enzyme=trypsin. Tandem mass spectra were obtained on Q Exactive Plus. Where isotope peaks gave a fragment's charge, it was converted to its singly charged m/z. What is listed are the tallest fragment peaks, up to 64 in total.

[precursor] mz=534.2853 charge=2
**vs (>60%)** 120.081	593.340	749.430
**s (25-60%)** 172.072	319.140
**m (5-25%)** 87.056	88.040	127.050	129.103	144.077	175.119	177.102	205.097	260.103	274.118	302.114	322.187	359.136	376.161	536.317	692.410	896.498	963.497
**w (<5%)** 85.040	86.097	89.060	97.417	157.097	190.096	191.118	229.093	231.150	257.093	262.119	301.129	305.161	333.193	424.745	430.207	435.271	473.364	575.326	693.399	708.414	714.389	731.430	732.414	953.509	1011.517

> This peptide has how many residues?
The peptide is 10 residues long.

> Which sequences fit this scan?
NGFGVGTIFR 99%

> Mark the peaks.
749.430 [y7], 593.340 [y5], 120.081 [Imm-F], 172.072 [b2], 319.140 [b3], 144.077 [a2], 896.498 [y8], 175.119 [y1], 302.114 [b3-NH3], 87.056 [a1], 692.410 [y6], 129.103 [int(GV-CO)], 177.102 [int(GF-CO)], 205.097 [int(GF)], 376.161 [b4], 359.136 [b4-NH3], 322.187 [y2], 536.317 [y4], 262.119 [int(GFG)], 86.097 [Imm-L/I], 305.161 [y2-NH3], 435.271 [y3], 157.097 [int(GV)], 301.129 [b3-H2O], 575.326 [y5-H2O]

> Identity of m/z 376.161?
mz=376.161; ion=b4; description=the first 4 residues (NGFG), charge 1+

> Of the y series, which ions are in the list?
y1, y2, y3, y4, y5, y6, y7 and y8.